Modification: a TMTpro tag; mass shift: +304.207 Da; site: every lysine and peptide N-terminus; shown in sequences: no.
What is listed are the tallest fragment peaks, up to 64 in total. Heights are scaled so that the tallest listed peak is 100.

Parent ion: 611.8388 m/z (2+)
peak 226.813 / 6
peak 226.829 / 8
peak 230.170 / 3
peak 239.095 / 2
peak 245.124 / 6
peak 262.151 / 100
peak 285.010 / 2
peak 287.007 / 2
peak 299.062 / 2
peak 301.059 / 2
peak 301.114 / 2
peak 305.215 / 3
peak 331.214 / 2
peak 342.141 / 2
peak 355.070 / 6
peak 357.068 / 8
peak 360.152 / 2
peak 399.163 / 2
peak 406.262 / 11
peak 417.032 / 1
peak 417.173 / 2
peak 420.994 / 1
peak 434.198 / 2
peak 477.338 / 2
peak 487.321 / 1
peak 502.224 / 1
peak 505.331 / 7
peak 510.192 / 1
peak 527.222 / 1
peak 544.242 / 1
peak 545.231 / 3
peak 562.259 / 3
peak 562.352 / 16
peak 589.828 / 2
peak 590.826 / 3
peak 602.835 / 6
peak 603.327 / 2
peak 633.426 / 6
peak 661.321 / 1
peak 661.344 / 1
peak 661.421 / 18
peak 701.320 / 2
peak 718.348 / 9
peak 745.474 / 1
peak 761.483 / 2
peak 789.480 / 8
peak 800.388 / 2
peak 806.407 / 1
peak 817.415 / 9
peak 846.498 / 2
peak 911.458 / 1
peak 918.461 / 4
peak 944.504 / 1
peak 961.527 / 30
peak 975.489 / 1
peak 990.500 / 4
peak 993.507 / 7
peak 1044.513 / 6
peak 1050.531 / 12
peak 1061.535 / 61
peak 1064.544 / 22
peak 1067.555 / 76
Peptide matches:
- TVGVQGDSR, 0.99
PTMs: only the fixed ones | Mass error: -0.6 ppm | Matched intensity: 50% | Backbone bonds with an ion: 7 of 8 | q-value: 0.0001 | Precursor neutral mass: 1221.663 Da
Fragment matches:
y2 262.151
y4 434.198
y5 562.259
y6 661.321
y7 718.348
y8 817.415
b1 406.262
b2 505.331
b3 562.352
b4 661.421
b5 789.480
b6 846.498
b7 961.527
y2-17 245.124
y3-17 360.152
y4-17 417.173
y5-18 544.242
y5-17 545.231
y7-17 701.320
y8-17 800.388
b2-18 487.321
b7-17 944.504
a2 477.338
a4 633.426
a5 761.483
p-18^2 602.835
p-17^2 603.327
int QGD 301.114
tag ion 305.215

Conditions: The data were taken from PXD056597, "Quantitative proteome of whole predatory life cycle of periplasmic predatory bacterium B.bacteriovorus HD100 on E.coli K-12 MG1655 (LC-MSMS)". Organism: Bdellovibrio bacteriovorus HD100. Protein cleavage by trypsin. Tandem mass spectra were obtained on Orbitrap Fusion Lumos.